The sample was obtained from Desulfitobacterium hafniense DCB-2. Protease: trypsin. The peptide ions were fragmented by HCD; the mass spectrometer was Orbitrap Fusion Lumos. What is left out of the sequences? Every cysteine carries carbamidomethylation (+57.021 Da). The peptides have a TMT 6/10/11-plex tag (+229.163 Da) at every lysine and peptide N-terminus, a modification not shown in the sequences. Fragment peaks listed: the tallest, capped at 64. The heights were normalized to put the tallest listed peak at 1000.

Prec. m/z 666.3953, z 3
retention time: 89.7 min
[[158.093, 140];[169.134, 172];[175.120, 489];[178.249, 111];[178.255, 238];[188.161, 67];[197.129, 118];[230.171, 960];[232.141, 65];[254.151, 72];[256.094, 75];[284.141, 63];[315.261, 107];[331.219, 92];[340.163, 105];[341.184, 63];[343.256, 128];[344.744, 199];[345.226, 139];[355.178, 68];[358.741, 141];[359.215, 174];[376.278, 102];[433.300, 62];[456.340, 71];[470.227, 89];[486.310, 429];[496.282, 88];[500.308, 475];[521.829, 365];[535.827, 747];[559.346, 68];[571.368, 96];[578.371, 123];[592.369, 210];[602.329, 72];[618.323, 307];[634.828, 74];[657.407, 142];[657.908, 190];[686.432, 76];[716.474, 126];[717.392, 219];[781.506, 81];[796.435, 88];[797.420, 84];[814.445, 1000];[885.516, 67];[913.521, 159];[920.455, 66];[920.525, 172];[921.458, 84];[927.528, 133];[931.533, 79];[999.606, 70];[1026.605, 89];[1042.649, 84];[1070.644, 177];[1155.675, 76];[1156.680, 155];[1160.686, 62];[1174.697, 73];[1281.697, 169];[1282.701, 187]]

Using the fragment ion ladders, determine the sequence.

The precursor sits at m/z 666.3953 with charge 3+, so the neutral mass is 1996.164 Da.

y-ion series, C-terminus onward, starting at 19.018 (water plus a proton):
y1 175.120: +156.102 = R
y2 232.141: +57.021 = G
y3 345.226: +113.085 = L/I
y(n) 618.323: +273.097 = tentatively C(+57.02) + L/I, or S + W, order unknown
y(n) 717.392: +99.069 = V
y(n) 814.445: +97.053 = P
y(n) 927.528: +113.083 = L/I
y(n) 1281.697: +354.169 = a gap, not read here
Whole peptide (MH+) minus the last y ion: 715.47 = tentatively E + K(+229.16), after taking off the terminal +229.16, order unknown

b ladder from the N-terminus, baseline proton = 1.007:
b1 359.215: +358.208 = E with the terminal +229.16
b2 716.474: +357.259 = K(+229.16)
b4 999.606: +283.132 = tentatively P + W, order unknown
b5 1070.644: +71.038 = A

Reading, N- to C-terminus: EK[283.132]ALPV[273.097]LGR (unresolved stretches are given as masses). I and L are not distinguished.

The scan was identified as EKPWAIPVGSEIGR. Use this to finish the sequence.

Gap 283.132 -> PW (283.132)
Gap 273.097 -> GSE (273.096)
Whole peptide: calculated 1996.151 Da, measured 1996.164.

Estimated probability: 0.99
Annotated peaks: y1 at 175.12 | y2 at 232.14 | y3 at 345.23 | y6 at 618.32 | y7 at 717.39 | y8 at 814.45 | y9 at 927.53 | y12 at 1281.70 | b1 at 359.22 | b2 at 716.47 | b2²⁺ at 358.74 | b4 at 999.61 | b4²⁺ at 500.31 | b5 at 1070.64 | b5²⁺ at 535.83 | b6²⁺ at 592.37 | y1-NH3 at 158.09 | y8-H2O at 796.44 | y8-NH3 at 797.42 | a1 at 331.22 | a5 at 1042.65 | int. PV-CO at 169.13 | int. PV at 197.13 | int. PVG at 254.15 | int. PW at 284.14 | int. PVGS at 341.18 | int. PWA at 355.18 | int. PVGSE at 470.23 | whole tag at 230.17 | y12+i at 1282.70